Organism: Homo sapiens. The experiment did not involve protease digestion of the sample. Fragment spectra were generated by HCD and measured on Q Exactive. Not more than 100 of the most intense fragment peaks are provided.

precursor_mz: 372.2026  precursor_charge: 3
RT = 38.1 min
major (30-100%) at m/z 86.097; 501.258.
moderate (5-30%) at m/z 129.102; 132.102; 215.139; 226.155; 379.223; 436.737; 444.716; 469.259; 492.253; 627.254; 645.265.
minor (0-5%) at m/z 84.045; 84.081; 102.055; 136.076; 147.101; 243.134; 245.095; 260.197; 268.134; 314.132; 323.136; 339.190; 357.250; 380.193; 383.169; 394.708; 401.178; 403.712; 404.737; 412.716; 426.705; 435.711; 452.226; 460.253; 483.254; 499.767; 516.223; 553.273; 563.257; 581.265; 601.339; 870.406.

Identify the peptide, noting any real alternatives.
  IEDRPM(+15.99)PKL - 99%

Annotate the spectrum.
y1 132.102, y2 260.197, y3 357.250, y5 601.339, y6^2 379.223, y7^2 436.737, y8^2 501.258, b2 243.134, b8^2 492.253, y7-CH4SO^2 404.737, y8-CH4SO^2 469.259, a2 215.139, int PK 226.155, int PM(+15.99) 245.095, int EDR-H2O 383.169, int EDR 401.178, int DRPM(+15.99) 516.223, imm E-H2O 84.045, imm K-NH3 84.081, imm L/I 86.097, imm E 102.055

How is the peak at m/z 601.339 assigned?
m/z 601.339 is labelled y5, which refers to the last 5 residues (PMPKL), charge 1+.

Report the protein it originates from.
Mitotic checkpoint serine/threonine-protein kinase BUB1 beta (BUB1B, O60566), residues 745 to 753.

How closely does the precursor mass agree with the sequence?
Error in ppm: +0.7 (calculated m/z 372.2024).

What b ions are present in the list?
b2 and b8.